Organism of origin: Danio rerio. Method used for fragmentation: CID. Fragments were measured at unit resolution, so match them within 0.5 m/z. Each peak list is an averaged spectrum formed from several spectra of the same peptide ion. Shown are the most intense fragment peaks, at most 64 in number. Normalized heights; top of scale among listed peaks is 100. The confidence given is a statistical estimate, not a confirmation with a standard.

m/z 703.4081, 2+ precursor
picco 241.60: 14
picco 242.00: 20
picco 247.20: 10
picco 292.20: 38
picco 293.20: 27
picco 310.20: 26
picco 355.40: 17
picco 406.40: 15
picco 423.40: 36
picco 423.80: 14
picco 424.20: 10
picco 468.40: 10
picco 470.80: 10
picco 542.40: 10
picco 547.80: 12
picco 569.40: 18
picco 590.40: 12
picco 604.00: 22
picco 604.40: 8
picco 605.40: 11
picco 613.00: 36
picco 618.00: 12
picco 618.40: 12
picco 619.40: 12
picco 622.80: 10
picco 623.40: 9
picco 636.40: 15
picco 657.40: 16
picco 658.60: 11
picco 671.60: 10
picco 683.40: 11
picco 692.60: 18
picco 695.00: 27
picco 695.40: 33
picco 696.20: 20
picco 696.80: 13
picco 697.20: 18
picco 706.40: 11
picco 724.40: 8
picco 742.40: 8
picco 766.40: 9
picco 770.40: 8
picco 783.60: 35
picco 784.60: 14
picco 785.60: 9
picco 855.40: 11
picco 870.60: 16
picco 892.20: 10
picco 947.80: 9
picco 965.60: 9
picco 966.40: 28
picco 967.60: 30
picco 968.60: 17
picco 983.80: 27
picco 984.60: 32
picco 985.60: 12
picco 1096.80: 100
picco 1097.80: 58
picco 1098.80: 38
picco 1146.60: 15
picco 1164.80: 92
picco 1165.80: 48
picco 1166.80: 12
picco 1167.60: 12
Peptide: LKPTPVFSLIQY
Confidence: confident, 99%
Monoisotopic mass: 1404.8017 Da
Explained intensity: 46%
Bond coverage: 7 of 11
Residues whose order the peaks leave open: L1-K2, P3-V6
Identified fragments: 292.20: y2-H2O, 310.20: y2, 406.40: y3-NH3, 423.40: y3, 605.40: y5-H2O, 613.00: b11++, 623.40: y5, 636.40: b6, 770.40: y6, 783.60: b7, 784.60: b7 M+1, 870.60: b8, 965.60: b9-H2O, 983.80: b9, 1096.80: b10, 1097.80: b10 M+1, 1164.80: y10, 1165.80: y10 M+1